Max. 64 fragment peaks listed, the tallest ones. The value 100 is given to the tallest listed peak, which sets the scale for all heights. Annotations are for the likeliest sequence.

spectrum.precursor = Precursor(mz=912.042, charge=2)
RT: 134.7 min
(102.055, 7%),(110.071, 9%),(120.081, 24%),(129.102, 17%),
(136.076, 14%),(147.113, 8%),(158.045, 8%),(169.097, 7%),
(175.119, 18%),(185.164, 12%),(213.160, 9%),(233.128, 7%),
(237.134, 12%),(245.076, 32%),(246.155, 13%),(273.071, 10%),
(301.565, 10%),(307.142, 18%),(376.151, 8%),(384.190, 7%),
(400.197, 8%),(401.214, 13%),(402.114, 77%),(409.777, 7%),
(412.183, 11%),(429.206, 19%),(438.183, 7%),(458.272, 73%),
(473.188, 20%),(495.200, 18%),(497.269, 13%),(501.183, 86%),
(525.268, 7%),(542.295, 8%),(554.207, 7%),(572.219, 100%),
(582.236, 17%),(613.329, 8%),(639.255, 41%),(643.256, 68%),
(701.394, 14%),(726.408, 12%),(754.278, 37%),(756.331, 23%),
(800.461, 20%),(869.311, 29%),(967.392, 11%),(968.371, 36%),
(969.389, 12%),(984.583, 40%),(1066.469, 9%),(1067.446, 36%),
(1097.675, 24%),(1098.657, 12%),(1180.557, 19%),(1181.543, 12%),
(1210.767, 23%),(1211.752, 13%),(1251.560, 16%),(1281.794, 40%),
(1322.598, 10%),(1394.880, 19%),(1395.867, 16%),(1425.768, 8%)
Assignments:
y1	175.119
y4	458.272
y6	701.394
y7	800.461
y9	984.583
y10	1097.675
y11	1210.767
y12	1281.794
y13	1394.880
b5	429.206
b6	542.295
b7	613.329
b8	726.408
b5-17	412.183
b6-17	525.268
a5	401.214
Possible identities:
* GGTNVIALLAIVKDPVSR 0.99
Mods: none; Chemical formula: C81H143N23O24; Calculated monoisotopic mass: 1822.0676 Da; Explained intensity: 26%; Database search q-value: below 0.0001; Observed mass: 1822.069 Da; Order not shown by the fragments: G1-V5, A10-I11, K13-D14, P15-S17

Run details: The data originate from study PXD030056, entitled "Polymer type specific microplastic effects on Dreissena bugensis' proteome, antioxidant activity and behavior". The sample material stems from Dreissena rostriformis bugensis. Experimental condition: material: digestive gland. Proteolysis was carried out with trypsin. Source instrument: Q Exactive HF-X.